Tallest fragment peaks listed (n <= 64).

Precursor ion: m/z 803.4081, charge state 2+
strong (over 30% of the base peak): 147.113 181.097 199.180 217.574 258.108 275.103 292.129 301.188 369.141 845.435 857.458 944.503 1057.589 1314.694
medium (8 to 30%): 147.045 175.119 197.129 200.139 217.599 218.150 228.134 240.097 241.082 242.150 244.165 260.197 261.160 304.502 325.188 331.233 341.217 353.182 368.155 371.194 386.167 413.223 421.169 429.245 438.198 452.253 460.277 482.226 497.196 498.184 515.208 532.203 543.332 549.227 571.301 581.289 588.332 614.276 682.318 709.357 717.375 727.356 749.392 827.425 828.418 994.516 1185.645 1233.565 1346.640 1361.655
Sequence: YQEQLVQEQELAK
Match probability: 0.99
Mass error: -1.8 ppm
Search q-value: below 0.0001
Protein match: Condensin-2 complex subunit D3 (NCAPD3, P42695)
Location: 1259-1271
Neutral mass: 1604.802 Da
Order not fixed by the main ion series: Y1-Q2
Fragment annotation: y(1) = 147.113 | y(2)-H2O = 200.139 | y(2) = 218.150 | internal VQ = 228.134 | internal QE-H2O = 240.097 | internal QL = 242.150 | internal QE = 258.108 | b(2)-NH3 = 275.103 | b(2) = 292.129 | y(3) = 331.233 | internal QLV = 341.217 | internal EQL-H2O = 353.182 | internal QEQ-H2O = 368.155 | internal EQL = 371.194 | internal QEQ = 386.167 | b(3) = 421.169 | y(4) = 460.277 | internal QEQE = 515.208 | b(4)-NH3 = 532.203 | b(4) = 549.227 | y(5)-NH3 = 571.301 | y(5) = 588.332 | y(6) = 717.375 | y(7)-H2O = 827.425 | y(7)-NH3 = 828.418 | y(7) = 845.435 | y(8) = 944.503 | y(9) = 1057.589 | y(10) = 1185.645 | y(11) = 1314.694

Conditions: The biological source of the sample is Homo sapiens. Conditions of this sample: material: cells; extract: streptavidin pull-down of biotinylated proteins. Digest: trypsin. Acquisition was done on Q Exactive HF. The software merged each recognised isotope cluster into one peak at charge 1.